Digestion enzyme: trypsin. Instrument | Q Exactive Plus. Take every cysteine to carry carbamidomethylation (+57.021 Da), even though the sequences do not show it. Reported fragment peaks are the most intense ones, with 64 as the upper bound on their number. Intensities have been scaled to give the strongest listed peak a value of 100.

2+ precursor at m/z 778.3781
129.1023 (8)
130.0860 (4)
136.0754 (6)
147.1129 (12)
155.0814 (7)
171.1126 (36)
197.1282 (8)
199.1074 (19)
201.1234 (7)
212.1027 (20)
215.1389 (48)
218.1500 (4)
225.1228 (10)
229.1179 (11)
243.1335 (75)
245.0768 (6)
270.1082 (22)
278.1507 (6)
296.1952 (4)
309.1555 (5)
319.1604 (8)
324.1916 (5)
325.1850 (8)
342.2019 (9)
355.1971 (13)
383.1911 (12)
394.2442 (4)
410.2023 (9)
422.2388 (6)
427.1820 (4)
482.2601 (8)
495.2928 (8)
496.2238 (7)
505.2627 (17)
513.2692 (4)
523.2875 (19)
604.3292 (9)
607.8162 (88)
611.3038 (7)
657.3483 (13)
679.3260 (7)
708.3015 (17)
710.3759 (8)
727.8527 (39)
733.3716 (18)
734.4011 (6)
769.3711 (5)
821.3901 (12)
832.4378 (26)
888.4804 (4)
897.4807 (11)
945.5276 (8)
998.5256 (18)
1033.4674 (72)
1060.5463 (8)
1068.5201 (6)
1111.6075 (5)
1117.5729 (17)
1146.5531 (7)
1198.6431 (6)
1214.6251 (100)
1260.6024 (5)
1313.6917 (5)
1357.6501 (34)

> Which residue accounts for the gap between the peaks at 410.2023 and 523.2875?
With a residue mass of 113.0841, leucine or isoleucine (L/I) matches the gap of 113.0852.

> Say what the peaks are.
147.1129 y1 +K; 278.1507 y2 +M; 496.2238 y4 +SM; 708.3015 y6 +PD; 821.3901 y7 +L; 1033.4674 y9 +PD; 1146.5531 y10 +I; 1260.6024 y11 +N; 1357.6501 y12 +P; 679.3260 y12 2+; 727.8527 y13 2+ +P; 199.1074 b2 +TP; 410.2023 b4 +PN; 523.2875 b5 +I; 129.1023 y1-H2O; 130.0860 y1-NH3; 171.1126 a2; 495.2928 a5; 769.3711 parent-H2O 2+; 309.1555 int PPN; 325.1850 int PNI; 422.2388 int PPNI

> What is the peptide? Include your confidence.
TPPNIPDLPDSMMK - 99%
Apparently also in the isolation window: EIVPGDIVEVSVGDK, charge 2, m/z 778.41; its peaks: 243.1335 b2; 319.1604 y3; 342.2019 b3; 505.2627 y5; 604.3292 y6; 611.3038 b6; 733.3716 y7; 832.4378 y8; 945.5276 y9; 1060.5463 y10; 1117.5729 y11; 1214.6251 y12; 1313.6917 y13